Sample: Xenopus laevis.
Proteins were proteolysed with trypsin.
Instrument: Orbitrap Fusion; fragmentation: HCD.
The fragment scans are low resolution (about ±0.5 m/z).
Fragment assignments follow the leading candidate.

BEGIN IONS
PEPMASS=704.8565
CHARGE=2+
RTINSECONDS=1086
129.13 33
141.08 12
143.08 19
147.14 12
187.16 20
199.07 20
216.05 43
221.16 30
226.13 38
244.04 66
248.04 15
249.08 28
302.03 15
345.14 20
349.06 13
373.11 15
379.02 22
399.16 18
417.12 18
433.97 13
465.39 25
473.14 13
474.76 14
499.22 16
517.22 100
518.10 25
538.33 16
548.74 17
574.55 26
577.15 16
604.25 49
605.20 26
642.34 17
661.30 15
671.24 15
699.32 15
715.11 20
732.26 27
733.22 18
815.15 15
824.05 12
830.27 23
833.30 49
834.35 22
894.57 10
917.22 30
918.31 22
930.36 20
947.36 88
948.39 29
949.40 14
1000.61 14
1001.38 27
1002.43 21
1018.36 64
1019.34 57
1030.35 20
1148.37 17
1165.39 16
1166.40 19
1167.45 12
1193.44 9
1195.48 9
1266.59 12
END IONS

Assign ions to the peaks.
y1-H2O+ at 129.13 | b2+ at 143.08 | y1+ at 147.14 | a3+ at 216.05 | b3-H2O+ at 226.13 | b3+ at 244.04 | y2+ at 248.04 | y3+ at 349.06 | b4-H2O+ at 373.11 | y8++ at 417.12 | y5-H2O+ at 499.22 | y5+ at 517.22 | y5+ isotope at 518.10 | y6+ at 604.25 | y6+ isotope at 605.20 | y7+ at 732.26 | y8+ at 833.30 | y8+ isotope at 834.35 | y9-NH3+ at 930.36 | y9+ at 947.36 | y9+ isotope at 948.39 | y10-NH3+ at 1001.38 | y10-NH3+ isotope at 1002.43 | y10+ at 1018.36 | y11+ at 1165.39 | y12+ at 1266.59

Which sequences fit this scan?
AATFANTQSPATTK
Match confidence: 99%

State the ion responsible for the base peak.
Ion: y5+. m/z: 517.22. Corresponds to the last 5 residues (PATTK), charge 1+.

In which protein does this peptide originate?
BAT2 N-terminal domain-containing protein (XELAEV_18025442mg, A0A974HLV1), residues 1555 to 1568.

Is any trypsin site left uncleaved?
Zero missed sites.